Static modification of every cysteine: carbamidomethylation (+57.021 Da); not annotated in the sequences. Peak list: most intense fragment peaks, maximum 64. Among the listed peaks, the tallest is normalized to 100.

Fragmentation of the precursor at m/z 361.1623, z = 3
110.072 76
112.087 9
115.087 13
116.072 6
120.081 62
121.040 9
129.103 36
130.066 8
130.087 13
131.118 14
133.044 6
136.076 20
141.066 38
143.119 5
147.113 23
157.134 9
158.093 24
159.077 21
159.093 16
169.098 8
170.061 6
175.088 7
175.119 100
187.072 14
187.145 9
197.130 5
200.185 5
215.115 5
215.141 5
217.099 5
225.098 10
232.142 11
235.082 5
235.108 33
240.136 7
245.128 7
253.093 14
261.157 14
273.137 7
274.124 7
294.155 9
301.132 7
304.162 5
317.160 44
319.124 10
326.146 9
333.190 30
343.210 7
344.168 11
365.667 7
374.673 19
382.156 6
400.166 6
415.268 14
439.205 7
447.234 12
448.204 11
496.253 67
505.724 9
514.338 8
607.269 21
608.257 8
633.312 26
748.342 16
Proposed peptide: ADFDHYTGR
Confidence in the match: near certain, 99%
Modified residues: none
Formula: C47H64N14O16
Theoretical neutral mass: 1080.4625 Da
Matched intensity: 58%
Backbone bonds with an ion: 8 of 8
Precursor neutral mass: 1080.465 Da
Explained peaks:
175.119,y(1)
232.142,y(2)
333.190,y(3)
496.253,y(4)
633.312,y(5)
317.160,y(5)^2
748.342,y(6)
374.673,y(6)^2
448.204,y(7)^2
505.724,y(8)^2
187.072,b(2)
158.093,y(1)-17
215.115,y(2)-17
365.667,y(6)-18^2
439.205,y(7)-18^2
159.077,a(2)
225.098,int. DH-28
253.093,int. DH
273.137,int. HY-28
301.132,int. HY
110.072,imm H
112.087,imm R-17
120.081,imm F
136.076,imm Y

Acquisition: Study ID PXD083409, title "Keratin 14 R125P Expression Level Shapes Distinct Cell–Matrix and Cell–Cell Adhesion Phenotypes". The sample material stems from Homo sapiens. Cells grown 72 h, crosslinked with DTBP, lysed in RIPA, cell bodies washed off, adhesion complexes scraped, acetone-precipitated, in-gel trypsin digested; nanoLC-MS/MS (UltiMate 3000, Q Exactive HF, 60 min gradient), Mascot/Scaffold spectral counting. Conditions of this sample: material: integrin adhesion complexes from keratinocytes; time: 72 h culture; extract: DTBP-crosslinked integrin adhesion complex isolation, in-gel trypsin digestion. The proteins underwent trypsin digestion. Acquisition was done on Q Exactive HF.